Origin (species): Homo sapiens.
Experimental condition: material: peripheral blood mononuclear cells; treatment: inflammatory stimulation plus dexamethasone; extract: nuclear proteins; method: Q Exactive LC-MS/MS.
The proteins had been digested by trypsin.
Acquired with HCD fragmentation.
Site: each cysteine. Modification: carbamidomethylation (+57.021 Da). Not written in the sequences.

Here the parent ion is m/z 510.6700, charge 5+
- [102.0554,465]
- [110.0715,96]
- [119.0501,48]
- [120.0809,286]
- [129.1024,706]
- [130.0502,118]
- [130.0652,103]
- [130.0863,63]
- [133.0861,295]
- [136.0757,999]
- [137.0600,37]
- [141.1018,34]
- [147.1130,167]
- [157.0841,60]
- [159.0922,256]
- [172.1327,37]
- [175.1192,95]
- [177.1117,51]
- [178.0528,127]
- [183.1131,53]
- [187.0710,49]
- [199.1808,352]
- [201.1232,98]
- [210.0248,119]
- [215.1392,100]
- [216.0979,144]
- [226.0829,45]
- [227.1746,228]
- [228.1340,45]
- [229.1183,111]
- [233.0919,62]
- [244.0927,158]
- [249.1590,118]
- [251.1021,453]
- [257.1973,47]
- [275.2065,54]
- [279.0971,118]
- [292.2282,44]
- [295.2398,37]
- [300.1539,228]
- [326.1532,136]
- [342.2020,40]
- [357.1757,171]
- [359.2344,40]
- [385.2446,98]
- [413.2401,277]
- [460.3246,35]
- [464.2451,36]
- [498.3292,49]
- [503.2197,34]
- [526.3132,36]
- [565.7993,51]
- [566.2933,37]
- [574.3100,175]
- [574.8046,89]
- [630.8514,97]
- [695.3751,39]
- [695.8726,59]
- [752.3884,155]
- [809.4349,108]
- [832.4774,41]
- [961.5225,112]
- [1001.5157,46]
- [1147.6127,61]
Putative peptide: ILADLEDYLNELWEDKEGKKK
Assignment confidence: 0.99
Modified residues: none | Theoretical neutral mass: 2548.3061 Da | Explained intensity: 57% | Cleavages seen: 12 of 20
Fragment annotation: imm Y (136.0757), y1-H2O (129.1024), imm E (102.0554), a2 (199.1808), b4 (413.2401), imm W (159.0922), b2 (227.1746), internal LAD (300.1539), y9++ (574.3100), internal LNE (357.1757), y1 (147.1130), y12++ (752.3884), y8 (961.5225), a4 (385.2446), y10++ (630.8514), y1-NH3 (130.0863), y9 (1147.6127), y11++ isotope (695.8726), y2 (275.2065), y9-NH3++ (565.7993), y2-H2O (257.1973), y7 (832.4774), y6++ (359.2344), y11++ (695.3751), y4 (460.3246)